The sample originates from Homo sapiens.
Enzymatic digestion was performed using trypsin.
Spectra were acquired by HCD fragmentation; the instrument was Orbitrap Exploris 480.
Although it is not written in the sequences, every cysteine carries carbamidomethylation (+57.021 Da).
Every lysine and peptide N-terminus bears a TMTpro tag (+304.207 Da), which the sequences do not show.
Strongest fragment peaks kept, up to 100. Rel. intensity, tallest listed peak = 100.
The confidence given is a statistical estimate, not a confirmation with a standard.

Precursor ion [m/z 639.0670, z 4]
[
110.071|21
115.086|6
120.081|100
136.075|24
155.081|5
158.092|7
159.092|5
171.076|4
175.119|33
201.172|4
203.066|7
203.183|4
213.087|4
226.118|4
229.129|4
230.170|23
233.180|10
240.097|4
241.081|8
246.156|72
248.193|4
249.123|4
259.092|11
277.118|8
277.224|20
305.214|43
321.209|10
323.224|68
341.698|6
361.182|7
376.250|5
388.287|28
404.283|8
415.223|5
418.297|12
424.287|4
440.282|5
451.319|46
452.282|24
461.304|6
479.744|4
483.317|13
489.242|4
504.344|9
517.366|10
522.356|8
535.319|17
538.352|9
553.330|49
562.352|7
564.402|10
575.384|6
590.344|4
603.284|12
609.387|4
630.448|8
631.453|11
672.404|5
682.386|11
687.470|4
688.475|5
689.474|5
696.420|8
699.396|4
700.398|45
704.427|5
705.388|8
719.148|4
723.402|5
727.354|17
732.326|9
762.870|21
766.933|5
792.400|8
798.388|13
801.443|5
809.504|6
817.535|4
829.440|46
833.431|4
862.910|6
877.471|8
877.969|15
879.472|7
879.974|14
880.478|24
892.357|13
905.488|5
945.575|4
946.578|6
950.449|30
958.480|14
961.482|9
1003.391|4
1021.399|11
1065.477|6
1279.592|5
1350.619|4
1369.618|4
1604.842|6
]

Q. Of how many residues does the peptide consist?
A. 16 residues long.

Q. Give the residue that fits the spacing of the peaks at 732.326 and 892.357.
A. Between the peaks lies a gap of 160.031, matching cysteine (C) with carbamidomethylation, for which the residue mass is 160.031.

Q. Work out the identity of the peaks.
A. 175.119 (y1); 246.156 (y2); 361.182 (y3); 489.242 (y4); 603.284 (y5); 732.326 (y6); 892.357 (y7); 1021.399 (y8); 727.354 (y9++); 762.870 (y10++); 798.388 (y11++); 862.910 (y12++); 452.282 (b1); 553.330 (b2); 700.398 (b3); 829.440 (b4); 958.480 (b5); 766.933 (b8++); 158.092 (y1-NH3); 229.129 (y2-NH3); 1003.391 (y8-H2O); 535.319 (b2-H2O); 682.386 (b3-H2O); 424.287 (a1); 672.404 (a3); 801.443 (a4); 241.081 (int(EE-H2O)); 249.123 (int(TF)); 259.092 (int(EE)); 277.118 (int(FE)); 504.344 (int(AK)); 562.352 (int(KE)); 575.384 (int(AAK)); 704.427 (int(EAAK)); 120.081 (Imm-F); 305.214 (intact tag)

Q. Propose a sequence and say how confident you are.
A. {"FTFEEAAKECENQDAR": "firm, 99%"}

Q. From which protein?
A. Versican core protein (VCAN, P13611), residues 261 to 276.

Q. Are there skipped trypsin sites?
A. The chain stayed uncut after K8, which makes 1.